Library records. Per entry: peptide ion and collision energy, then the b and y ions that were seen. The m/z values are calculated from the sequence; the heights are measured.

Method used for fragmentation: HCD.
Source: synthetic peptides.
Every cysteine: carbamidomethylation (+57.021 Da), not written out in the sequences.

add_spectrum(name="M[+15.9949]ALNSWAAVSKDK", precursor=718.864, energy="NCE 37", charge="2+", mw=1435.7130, ions=[(219.080,1.000,"b2"),(477.267,0.760,"y4"),(332.164,0.640,"b3"),(718.409,0.640,"y7"),(647.372,0.400,"y6"),(262.140,0.380,"y2"),(576.335,0.320,"y5"),(1105.564,0.320,"y10"),(991.521,0.290,"y9"),(904.489,0.230,"y8"),(390.235,0.210,"y3"),(1218.648,0.130,"y11"),(147.113,0.110,"y1"),(446.207,0.050,"b4"),(1289.685,0.050,"y12"),(533.239,0.040,"b5"),(960.461,0.030,"b9"),(452.748,0.020,"y8++"),(553.285,0.020,"y10++"),(645.346,0.020,"y12++")])

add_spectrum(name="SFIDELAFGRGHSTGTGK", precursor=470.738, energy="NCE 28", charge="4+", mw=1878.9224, ions=[(588.299,1.000,"y12++"),(766.876,0.870,"y15++"),(644.841,0.590,"y13++"),(552.781,0.550,"y11++"),(709.363,0.510,"y14++"),(235.108,0.380,"b2"),(549.281,0.200,"y16+++"),(479.247,0.170,"y10++"),(511.587,0.160,"y15+++"),(147.113,0.080,"y1"),(550.283,0.080,"y6"),(430.230,0.070,"y13+++"),(204.134,0.050,"y2"),(463.251,0.050,"y5"),(392.535,0.040,"y12+++"),(305.182,0.030,"y3"),(362.203,0.030,"y4"),(368.856,0.030,"y11+++"),(348.192,0.020,"b3"),(473.244,0.020,"y14+++"),(592.261,0.020,"b5"),(744.363,0.020,"y8")])

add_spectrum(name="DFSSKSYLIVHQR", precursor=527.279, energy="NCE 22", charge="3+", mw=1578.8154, ions=[(521.266,1.000,"b9++"),(659.367,1.000,"y11++"),(440.236,0.667,"y3"),(539.305,0.667,"y4")])

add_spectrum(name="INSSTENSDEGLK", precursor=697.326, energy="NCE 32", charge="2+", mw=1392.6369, ions=[(1166.517,1.000,"y11"),(228.134,0.940,"b2"),(992.453,0.610,"y9"),(762.363,0.520,"y7"),(1079.485,0.480,"y10"),(891.405,0.450,"y8"),(446.261,0.340,"y4"),(648.320,0.290,"y6"),(317.218,0.270,"y3"),(315.166,0.260,"b3"),(1280.560,0.250,"y12"),(147.113,0.150,"y1"),(561.288,0.150,"y5"),(632.289,0.080,"b6"),(260.197,0.040,"y2"),(496.730,0.030,"y9++"),(402.198,0.020,"b4"),(640.784,0.020,"y12++"),(746.332,0.020,"b7"),(583.762,0.010,"y11++"),(948.391,0.010,"b9")])

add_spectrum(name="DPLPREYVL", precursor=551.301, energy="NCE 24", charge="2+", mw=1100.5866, ions=[(776.430,1.000,"y6"),(485.753,0.370,"b8++"),(326.171,0.330,"b3"),(132.102,0.290,"y1"),(871.431,0.290,"b7"),(970.499,0.290,"b8"),(436.219,0.270,"b7++"),(213.087,0.240,"b2"),(889.514,0.120,"y7"),(231.170,0.110,"y2"),(493.787,0.090,"y8++"),(445.261,0.080,"y7++"),(708.367,0.030,"b6"),(388.719,0.020,"y6++"),(679.377,0.020,"y5")])

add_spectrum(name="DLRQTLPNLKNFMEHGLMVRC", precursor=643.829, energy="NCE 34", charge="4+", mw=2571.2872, ions=[(727.410,1.000,"b6"),(735.364,1.000,"y6"),(179.048,0.973,"y1"),(614.326,0.811,"b5"),(436.715,0.514,"y7++"),(697.312,0.514,"y11++"),(615.969,0.487,"y15+++"),(565.258,0.459,"y4"),(229.118,0.406,"b2"),(761.360,0.378,"y12++"),(632.325,0.297,"b16+++"),(678.343,0.270,"y5"),(923.450,0.270,"y15++"),(938.505,0.270,"b8"),(307.666,0.243,"b5++"),(434.218,0.216,"y3"),(613.317,0.216,"b15+++"),(872.423,0.216,"y7"),(640.291,0.162,"y10++"),(817.902,0.162,"y13++"),(513.278,0.135,"b4"),(874.923,0.135,"y14++"),(335.150,0.108,"y2"),(385.219,0.108,"b3"),(850.943,0.108,"b14++"),(1001.466,0.108,"y8"),(1051.589,0.108,"b9"),(364.208,0.081,"b6++"),(412.735,0.081,"b7++"),(501.236,0.081,"y8++"),(507.909,0.081,"y12+++"),(566.757,0.081,"y9++"),(647.367,0.081,"b11++"),(257.143,0.054,"b4++"),(469.756,0.054,"b8++"),(526.298,0.054,"b9++"),(545.604,0.054,"y13+++"),(720.902,0.054,"b12++"),(1132.506,0.054,"y9"),(583.618,0.027,"y14+++"),(670.019,0.027,"b17+++")])

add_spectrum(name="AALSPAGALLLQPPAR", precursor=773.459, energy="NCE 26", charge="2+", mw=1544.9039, ions=[(440.262,1.000,"y4"),(602.364,0.710,"y12++"),(1203.721,0.590,"y12"),(681.404,0.310,"y6"),(568.320,0.300,"y5"),(794.488,0.260,"y7"),(343.198,0.230,"b4"),(907.572,0.220,"y8"),(1106.668,0.220,"y11"),(1035.631,0.200,"y10"),(978.609,0.180,"y9"),(645.880,0.160,"y13++"),(752.430,0.120,"b9"),(256.166,0.110,"b3"),(865.514,0.110,"b10"),(639.346,0.100,"b8"),(1290.753,0.090,"y13"),(511.287,0.040,"b6"),(143.081,0.020,"b2"),(175.119,0.020,"y1")])

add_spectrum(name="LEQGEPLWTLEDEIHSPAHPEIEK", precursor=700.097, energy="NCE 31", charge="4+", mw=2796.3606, ions=[(615.335,1.000,"y5"),(243.134,0.810,"b2"),(922.955,0.800,"y16++"),(1015.995,0.700,"y17++"),(920.484,0.580,"y8"),(872.431,0.570,"y15++"),(815.889,0.560,"y14++"),(1007.516,0.540,"y9"),(557.257,0.350,"b5"),(747.711,0.320,"y19+++"),(751.368,0.300,"y13++"),(1144.575,0.290,"y10"),(767.393,0.270,"b7"),(1121.063,0.250,"y19++"),(572.791,0.240,"y10++"),(752.394,0.220,"y6"),(147.113,0.210,"y1"),(371.193,0.200,"b3"),(389.239,0.150,"y3"),(629.333,0.140,"y11++"),(693.854,0.140,"y12++"),(276.155,0.130,"y2"),(654.309,0.130,"b6"),(1072.537,0.110,"y18++"),(504.261,0.100,"y9++"),(581.956,0.100,"y15+++"),(428.214,0.080,"b4"),(615.639,0.080,"y16+++"),(308.171,0.070,"y5++"),(677.665,0.070,"y17+++"),(823.431,0.060,"y7"),(460.745,0.050,"y8++"),(518.282,0.050,"y4"),(544.262,0.050,"y14+++"),(841.411,0.050,"b22+++"),(953.473,0.050,"b8"),(1257.659,0.050,"y11"),(1386.701,0.040,"y12"),(376.701,0.030,"y6++"),(382.196,0.030,"y10+++"),(501.248,0.030,"y13+++"),(715.360,0.030,"y18+++"),(728.352,0.030,"b19+++"),(852.419,0.030,"y22+++"),(1054.520,0.030,"b9"),(1140.550,0.030,"b20++"),(1630.771,0.020,"y14")])

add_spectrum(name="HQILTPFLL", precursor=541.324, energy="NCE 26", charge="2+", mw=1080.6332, ions=[(837.462,1.000,"b7"),(593.341,0.300,"b5"),(245.186,0.200,"y2"),(950.546,0.160,"b8"),(345.700,0.150,"b6++"),(132.102,0.090,"y1"),(489.307,0.090,"y4"),(492.293,0.070,"b4"),(266.125,0.050,"b2"),(419.235,0.050,"b7++"),(379.209,0.030,"b3"),(475.777,0.020,"b8++"),(590.355,0.020,"y5"),(690.393,0.010,"b6")])

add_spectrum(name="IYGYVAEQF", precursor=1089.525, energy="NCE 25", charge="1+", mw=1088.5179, ions=[(796.388,1.000,"b7"),(924.446,0.940,"b8"),(596.308,0.750,"b5"),(497.239,0.700,"b4"),(667.345,0.610,"b6"),(294.145,0.520,"y2"),(593.293,0.480,"y5"),(494.225,0.350,"y4"),(334.176,0.340,"b3"),(277.155,0.210,"b2"),(423.187,0.180,"y3"),(756.356,0.150,"y6"),(976.441,0.090,"y8"),(166.086,0.060,"y1")])

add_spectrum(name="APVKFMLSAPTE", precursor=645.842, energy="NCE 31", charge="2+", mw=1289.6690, ions=[(346.161,1.000,"y3"),(945.523,0.400,"b9"),(249.108,0.180,"y2"),(787.453,0.120,"b7"),(874.486,0.110,"b8"),(417.198,0.090,"y4"),(169.097,0.070,"b2"),(674.369,0.070,"b6"),(148.060,0.060,"y1"),(396.261,0.040,"b4"),(543.329,0.040,"b5"),(268.166,0.030,"b3"),(610.323,0.020,"y11++"),(617.314,0.020,"y6"),(1023.518,0.020,"y9"),(437.746,0.010,"b8++"),(473.265,0.010,"b9++"),(504.230,0.010,"y5"),(1122.586,0.010,"y10"),(1143.623,0.010,"b11")])

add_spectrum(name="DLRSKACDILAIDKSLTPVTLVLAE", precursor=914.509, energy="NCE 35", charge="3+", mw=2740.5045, ions=[(951.012,1.000,"b17++"),(530.266,0.680,"b9++"),(622.327,0.560,"b11++"),(148.060,0.500,"y1"),(1099.596,0.500,"b20++"),(219.098,0.440,"y2"),(586.808,0.440,"b10++"),(1156.138,0.340,"b21++"),(678.869,0.330,"b12++"),(946.441,0.330,"b8"),(473.724,0.260,"b8++"),(1049.072,0.260,"b19++"),(900.488,0.220,"b16++"),(736.382,0.200,"b13++"),(1172.609,0.200,"b10"),(229.118,0.180,"b2"),(843.946,0.180,"b15++"),(1243.646,0.180,"b11"),(600.346,0.170,"b5"),(1205.672,0.170,"b22++"),(1356.730,0.170,"b12"),(332.182,0.160,"y3"),(800.430,0.160,"b14++"),(671.383,0.110,"b6"),(385.219,0.100,"b3"),(999.538,0.100,"b18++"),(416.211,0.070,"b7++")])

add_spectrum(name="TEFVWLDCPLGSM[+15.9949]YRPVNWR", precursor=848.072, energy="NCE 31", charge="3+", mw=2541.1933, ions=[(231.098,1.000,"b2"),(378.166,0.740,"b3"),(826.395,0.420,"y13++"),(1033.490,0.390,"y16++"),(1034.487,0.390,"b17++"),(883.909,0.350,"y14++"),(940.451,0.320,"y15++"),(746.380,0.170,"y12++"),(477.234,0.150,"b4"),(175.119,0.080,"y1"),(1083.025,0.080,"y17++"),(671.362,0.070,"y5"),(663.314,0.060,"b5"),(1156.559,0.050,"y18++"),(641.311,0.040,"y10++"),(776.398,0.030,"b6"),(495.767,0.020,"y7++"),(361.198,0.010,"y2"),(697.854,0.010,"y11++")])